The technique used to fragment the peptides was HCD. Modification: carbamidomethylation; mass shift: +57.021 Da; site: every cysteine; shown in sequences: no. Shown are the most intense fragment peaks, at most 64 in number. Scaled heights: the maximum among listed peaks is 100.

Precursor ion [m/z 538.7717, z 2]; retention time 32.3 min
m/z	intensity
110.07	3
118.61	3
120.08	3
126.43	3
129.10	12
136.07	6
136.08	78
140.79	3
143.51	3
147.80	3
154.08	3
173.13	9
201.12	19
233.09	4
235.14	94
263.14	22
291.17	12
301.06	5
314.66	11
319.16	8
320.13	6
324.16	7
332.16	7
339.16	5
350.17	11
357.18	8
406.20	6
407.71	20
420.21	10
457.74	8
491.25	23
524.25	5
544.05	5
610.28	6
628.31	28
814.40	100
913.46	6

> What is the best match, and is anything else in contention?
YVSVHAESGK (99%)

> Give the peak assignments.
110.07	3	immonium H
118.61	3	unassigned
120.08	3	unassigned
126.43	3	unassigned
129.10	12	y1-H2O
136.07	6	unassigned
136.08	78	immonium Y
140.79	3	unassigned
143.51	3	unassigned
147.80	3	unassigned
154.08	3	unassigned
173.13	9	unassigned
201.12	19	unassigned
233.09	4	unassigned
235.14	94	a2
263.14	22	b2
291.17	12	y3
301.06	5	unassigned
314.66	11	y6++
319.16	8	unassigned
320.13	6	unassigned
324.16	7	unassigned
332.16	7	b3-H2O
339.16	5	unassigned
350.17	11	b3
357.18	8	unassigned
406.20	6	unassigned
407.71	20	y8++
420.21	10	y4
457.74	8	unassigned
491.25	23	y5
524.25	5	unassigned
544.05	5	unassigned
610.28	6	unassigned
628.31	28	y6
814.40	100	y8
913.46	6	y9

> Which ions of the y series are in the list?
y3, y4, y5, y6, y8 and y9.

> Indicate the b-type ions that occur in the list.
b2 and b3.

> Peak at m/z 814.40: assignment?
The peak at m/z 814.40 is assigned to y8, which represents the last 8 residues (SVHAESGK), charge 1+.